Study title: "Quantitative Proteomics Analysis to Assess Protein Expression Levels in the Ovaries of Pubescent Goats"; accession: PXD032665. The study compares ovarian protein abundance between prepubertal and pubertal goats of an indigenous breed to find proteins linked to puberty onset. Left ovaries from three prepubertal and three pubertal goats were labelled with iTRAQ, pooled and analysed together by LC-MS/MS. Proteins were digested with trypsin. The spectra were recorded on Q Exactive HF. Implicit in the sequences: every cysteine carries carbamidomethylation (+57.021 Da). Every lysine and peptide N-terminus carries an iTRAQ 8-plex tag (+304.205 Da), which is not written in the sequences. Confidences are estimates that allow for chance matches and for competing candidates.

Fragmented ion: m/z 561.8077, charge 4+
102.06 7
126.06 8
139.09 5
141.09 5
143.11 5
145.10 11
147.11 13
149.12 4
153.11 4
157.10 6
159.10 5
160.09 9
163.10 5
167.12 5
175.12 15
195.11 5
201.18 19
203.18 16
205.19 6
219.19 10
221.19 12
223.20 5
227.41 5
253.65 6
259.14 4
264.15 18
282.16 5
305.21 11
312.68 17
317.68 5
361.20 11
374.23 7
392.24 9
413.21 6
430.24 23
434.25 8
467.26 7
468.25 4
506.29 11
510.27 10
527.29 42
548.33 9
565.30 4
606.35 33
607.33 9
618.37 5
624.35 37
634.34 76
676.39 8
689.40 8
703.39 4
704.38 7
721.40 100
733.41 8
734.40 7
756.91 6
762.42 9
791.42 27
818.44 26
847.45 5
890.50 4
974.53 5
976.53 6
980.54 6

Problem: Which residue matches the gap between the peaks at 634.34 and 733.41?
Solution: With a residue mass of 99.07, valine (V) matches the gap of 99.07.

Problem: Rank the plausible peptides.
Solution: {"SGGGAVGGEKDPPPPGTR": "99%"}

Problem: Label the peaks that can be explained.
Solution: 175.12 -> y1+, 430.24 -> y4+, 527.29 -> y5+, 264.15 -> y5++, 624.35 -> y6+, 312.68 -> y6++, 721.40 -> y7+, 361.20 -> y7++, 392.24 -> b1+, 506.29 -> b3+, 634.34 -> b5+, 733.41 -> b6+, 847.45 -> b8+, 762.42 -> b11++, 259.14 -> y2-NH3+, 413.21 -> y4-NH3+, 510.27 -> y5-NH3+, 703.39 -> y7-H2O+, 704.38 -> y7-NH3+, 976.53 -> b16-NH3++, 606.35 -> a5+, 157.10 -> VG internal, 167.12 -> PP-CO internal, 195.11 -> PP internal, 548.33 -> KD internal, 676.39 -> GGEK internal, 734.40 -> GEKD internal, 102.06 -> E immonium

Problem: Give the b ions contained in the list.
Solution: b1, b3, b5, b6, b8 and b11.

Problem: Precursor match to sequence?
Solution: m/z calculated: 561.8103. Resulting error: -4.6 ppm.

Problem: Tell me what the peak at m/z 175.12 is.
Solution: m/z 175.12 is y1+: the last residue (R), charge 1+.

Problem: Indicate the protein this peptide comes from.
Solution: Galactosylgalactosylxylosylprotein 3-beta-glucuronosyltransferase (B3GAT3, A0A452EV34), residues 170 to 187 (not unique: other genes encoding it, 3).